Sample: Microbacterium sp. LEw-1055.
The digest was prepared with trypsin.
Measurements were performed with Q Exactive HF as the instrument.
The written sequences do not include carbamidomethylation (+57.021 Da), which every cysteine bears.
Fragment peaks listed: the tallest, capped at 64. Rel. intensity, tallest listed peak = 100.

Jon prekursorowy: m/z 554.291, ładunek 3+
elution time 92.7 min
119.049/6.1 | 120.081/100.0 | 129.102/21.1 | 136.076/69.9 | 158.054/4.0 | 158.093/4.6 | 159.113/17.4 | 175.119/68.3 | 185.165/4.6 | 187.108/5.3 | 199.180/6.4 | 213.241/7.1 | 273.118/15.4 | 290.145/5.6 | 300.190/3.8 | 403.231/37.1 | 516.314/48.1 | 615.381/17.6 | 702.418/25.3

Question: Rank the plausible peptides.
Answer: IDKEYYFSVLLDR, 0.99

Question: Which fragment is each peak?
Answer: 120.081 imm(F), 136.076 imm(Y), 158.093 y1-NH3, 159.113 internal-SV-CO, 175.119 y1, 187.108 internal-SV, 273.118 y2-NH3, 290.145 y2, 300.190 internal-SVL, 403.231 y3, 516.314 y4, 615.381 y5, 702.418 y6

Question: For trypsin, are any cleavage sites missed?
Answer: Yes, 1; the enzyme did not cut after K3.

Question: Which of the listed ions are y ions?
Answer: y1, y2, y3, y4, y5 and y6.

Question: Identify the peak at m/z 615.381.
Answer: It is y5 at m/z 615.381: the last 5 residues (VLLDR), charge 1+.

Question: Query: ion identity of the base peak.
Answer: The ion imm(F) gives the peak at m/z 120.081; it corresponds to the immonium ion of phenylalanine.